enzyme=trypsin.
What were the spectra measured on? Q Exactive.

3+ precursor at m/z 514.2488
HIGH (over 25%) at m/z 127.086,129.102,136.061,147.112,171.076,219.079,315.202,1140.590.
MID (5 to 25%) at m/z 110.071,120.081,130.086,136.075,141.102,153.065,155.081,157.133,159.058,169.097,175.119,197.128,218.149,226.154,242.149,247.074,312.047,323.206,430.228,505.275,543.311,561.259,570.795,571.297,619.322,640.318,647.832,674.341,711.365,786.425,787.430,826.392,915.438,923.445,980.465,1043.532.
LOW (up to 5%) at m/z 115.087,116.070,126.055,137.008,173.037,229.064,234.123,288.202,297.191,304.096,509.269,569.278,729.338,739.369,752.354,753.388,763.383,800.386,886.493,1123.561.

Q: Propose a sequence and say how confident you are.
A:
1. DMGPPKENEIDPAK (prob. 99%)

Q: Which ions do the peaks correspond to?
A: 147.112 [y1]; 218.149 [y2]; 315.202 [y3]; 430.228 [y4]; 543.311 [y5]; 915.438 [y8]; 1043.532 [y9]; 1140.590 [y10]; 570.795 [y10^2+]; 619.322 [y11^2+]; 647.832 [y12^2+]; 247.074 [b2]; 304.096 [b3]; 129.102 [y1-H2O]; 130.086 [y1-NH3]; 297.191 [y3-H2O]; 1123.561 [y10-NH3]; 229.064 [b2-H2O]; 219.079 [a2]; 127.086 [internal GP-CO]; 141.102 [internal PA-CO]; 155.081 [internal GP]; 169.097 [internal PA]; 226.154 [internal PK]; 323.206 [internal PPK]; 711.365 [internal PKENEI]; 571.297 [y10^2+ isotope]
Likely also present: AAVLLEQER (2+), giving 175.119 [y1]; 242.149 [b3]; 561.259 [y4]; 674.341 [y5]; 787.430 [y6]; 886.493 [y7]